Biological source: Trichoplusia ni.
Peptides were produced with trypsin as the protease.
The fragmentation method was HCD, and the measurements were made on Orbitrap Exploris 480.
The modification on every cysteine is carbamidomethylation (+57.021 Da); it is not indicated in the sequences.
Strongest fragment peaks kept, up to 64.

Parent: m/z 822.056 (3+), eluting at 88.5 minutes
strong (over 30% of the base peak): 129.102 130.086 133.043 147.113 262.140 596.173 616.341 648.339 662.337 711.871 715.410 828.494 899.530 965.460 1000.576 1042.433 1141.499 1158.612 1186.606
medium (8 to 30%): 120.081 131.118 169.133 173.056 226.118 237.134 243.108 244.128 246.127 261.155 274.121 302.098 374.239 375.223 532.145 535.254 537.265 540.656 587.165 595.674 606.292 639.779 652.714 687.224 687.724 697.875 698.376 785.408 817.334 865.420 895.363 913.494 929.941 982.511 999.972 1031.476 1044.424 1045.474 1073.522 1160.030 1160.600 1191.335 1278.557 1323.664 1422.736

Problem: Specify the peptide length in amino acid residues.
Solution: 20 residues long.

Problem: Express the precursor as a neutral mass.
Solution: The expression (m/z − 1.00728) × 3 evaluates to 2463.146 Da.

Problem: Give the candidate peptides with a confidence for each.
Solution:
1. LCSPRVLSCLHVFCEACIDK: 99%

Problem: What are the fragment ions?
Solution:
m/z 147.113: y1
m/z 262.140: y2
m/z 375.223: y3
m/z 535.254: y4
m/z 606.292: y5
m/z 895.363: y7
m/z 1042.433: y8
m/z 1141.499: y9
m/z 1278.557: y10
m/z 639.779: y10^2+
m/z 274.121: b2
m/z 913.494: b8
m/z 1073.522: b9
m/z 537.265: b9^2+
m/z 1186.606: b10
m/z 1323.664: b11
m/z 662.337: b11^2+
m/z 1422.736: b12
m/z 711.871: b12^2+
m/z 785.408: b13^2+
m/z 865.420: b14^2+
m/z 929.941: b15^2+
m/z 965.460: b16^2+
m/z 1045.474: b17^2+
m/z 129.102: y1-H2O
m/z 130.086: y1-NH3
m/z 244.128: y2-H2O
m/z 246.127: a2
m/z 1158.612: a10
m/z 237.134: int(HV)
m/z 120.081: immonium F
m/z 133.043: immonium C(cam)

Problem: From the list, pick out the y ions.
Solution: y1, y2, y3, y4, y5, y7, y8, y9 and y10.

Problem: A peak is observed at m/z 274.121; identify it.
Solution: m/z 274.121 is b2: the first 2 residues (LC), charge 1+.

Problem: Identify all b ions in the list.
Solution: b2, b8, b9, b10, b11, b12, b13, b14, b15, b16 and b17.

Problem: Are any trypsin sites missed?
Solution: 1, located after R5.